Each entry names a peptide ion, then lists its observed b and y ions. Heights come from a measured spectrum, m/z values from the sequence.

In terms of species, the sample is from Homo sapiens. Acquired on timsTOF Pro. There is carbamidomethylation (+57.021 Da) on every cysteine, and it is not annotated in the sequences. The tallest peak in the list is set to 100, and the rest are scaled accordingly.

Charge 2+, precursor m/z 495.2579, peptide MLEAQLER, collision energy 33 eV
445.212 77 b4
545.304 47 y4
616.341 77 y5
745.384 100 y6
858.468 97 y7

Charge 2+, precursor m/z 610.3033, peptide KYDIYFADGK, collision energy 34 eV
390.198 35 y4
407.193 28 b3
520.277 31 b4
537.267 100 y5
683.340 20 b5
700.330 50 y6
813.414 22 y7
928.441 38 y8
1016.472 21 b8
1091.504 26 y9

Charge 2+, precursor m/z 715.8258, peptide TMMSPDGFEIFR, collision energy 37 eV
233.095 100 b2
322.187 36 y2
435.271 67 y3
451.168 30 b4
564.314 38 y4
768.404 77 y6
883.431 48 y7
980.484 75 y8
1067.516 60 y9
1198.556 54 y10

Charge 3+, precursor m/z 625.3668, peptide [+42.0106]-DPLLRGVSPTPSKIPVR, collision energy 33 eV
368.182 42 b3
397.232 46 b7^2
481.266 73 b4
619.367 100 y12^2
697.417 99 y13^2
753.959 47 y14^2
796.504 55 y7

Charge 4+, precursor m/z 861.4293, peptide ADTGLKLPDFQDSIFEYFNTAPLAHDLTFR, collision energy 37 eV
288.119 45 b3
430.225 46 y7^2
458.225 66 b5
529.779 80 b10^2
535.293 71 y9^2
536.319 49 y4
570.812 72 y10^2
586.320 44 b6
651.322 81 b12^2
699.404 69 b7
751.891 100 y13^2
788.405 15 y6
824.914 51 b15^2
833.423 93 y14^2
889.436 73 b16^2
897.944 93 y15^2
911.483 52 b9
971.478 80 y16^2
1028.020 66 y17^2
1058.552 29 b10
1069.579 74 y9
1071.536 75 y18^2
1301.637 50 b12
1388.669 52 b13

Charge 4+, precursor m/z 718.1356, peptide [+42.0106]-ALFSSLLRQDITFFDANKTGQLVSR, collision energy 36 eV
374.207 74 b3
661.356 75 b6
848.954 100 y15^2
1105.090 18 y19^2
1106.076 31 b19^2
1248.664 55 y22^2

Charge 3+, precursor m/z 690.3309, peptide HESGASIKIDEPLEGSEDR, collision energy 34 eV
267.109 77 b2
405.709 100 b8^2
411.162 24 b4
451.714 81 y8^2
462.251 37 b9^2
569.231 48 b6
584.286 70 b11^2
682.315 23 b7
692.285 54 y6
805.369 42 y7
810.410 39 b8
902.421 61 y8
1031.464 36 y9
1146.491 51 y10
1167.564 48 b11
1259.575 7 y11

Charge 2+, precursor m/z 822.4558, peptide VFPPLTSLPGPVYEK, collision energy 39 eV
247.144 69 b2
635.340 74 y5
655.381 83 b6
692.361 51 y6
789.414 100 y7
855.497 77 b8
902.498 34 y8
1090.578 56 y10
1300.715 20 y12
1397.767 35 y13

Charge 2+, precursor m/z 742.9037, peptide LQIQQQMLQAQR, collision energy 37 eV
374.215 68 y3
502.273 100 y4
615.357 73 y5
746.398 73 y6
870.450 79 b7
874.456 57 y7
1002.515 60 y8
1130.573 80 y9
1243.658 47 y10

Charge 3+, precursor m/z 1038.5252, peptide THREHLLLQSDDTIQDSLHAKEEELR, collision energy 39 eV
444.246 73 b7^2
546.288 83 y4
675.331 100 y5
774.401 71 b6
887.485 59 b7
1114.046 42 y19^2
1211.638 77 y10
1284.644 76 b22^2

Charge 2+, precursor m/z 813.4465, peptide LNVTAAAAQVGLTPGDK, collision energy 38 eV
228.134 90 b2
499.287 100 b5
517.262 81 y5
641.362 30 b7
687.367 11 y7
712.399 56 b8
786.436 17 y8
840.457 44 b9
914.494 42 y9
939.526 59 b10
985.531 20 y10
996.547 62 b11
1056.568 33 y11
1127.605 16 y12
1198.643 45 y13
1299.690 35 y14

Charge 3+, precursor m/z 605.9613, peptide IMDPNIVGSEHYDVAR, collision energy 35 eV
460.251 61 y4
517.239 100 y9^2
623.315 56 y5
760.374 36 y6
1033.470 14 y9
1132.538 33 y10
1245.622 38 y11

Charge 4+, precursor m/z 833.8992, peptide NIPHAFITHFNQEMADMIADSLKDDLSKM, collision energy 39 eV
365.185 41 y3
516.275 85 b9^2
518.771 62 y9^2
589.809 100 b10^2
593.296 54 y5
646.830 62 b11^2
668.345 15 y12^2
680.352 28 b6
708.323 44 y6
733.865 50 y13^2
775.381 39 b13^2
793.436 68 b7
836.418 56 y7
876.420 17 b15^2
894.483 36 b8
933.933 47 b16^2
956.939 6 y17^2
999.453 59 b17^2
1031.542 32 b9
1055.995 76 b18^2
1151.561 50 y10
1313.133 6 b23^2
1335.682 13 y12
1436.172 25 y25^2

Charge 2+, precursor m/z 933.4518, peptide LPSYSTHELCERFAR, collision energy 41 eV
649.319 92 b6
786.378 100 b7
838.399 89 y6
915.421 28 b8
951.483 95 y7
1028.505 36 b9
1080.526 68 y8
1620.748 91 b13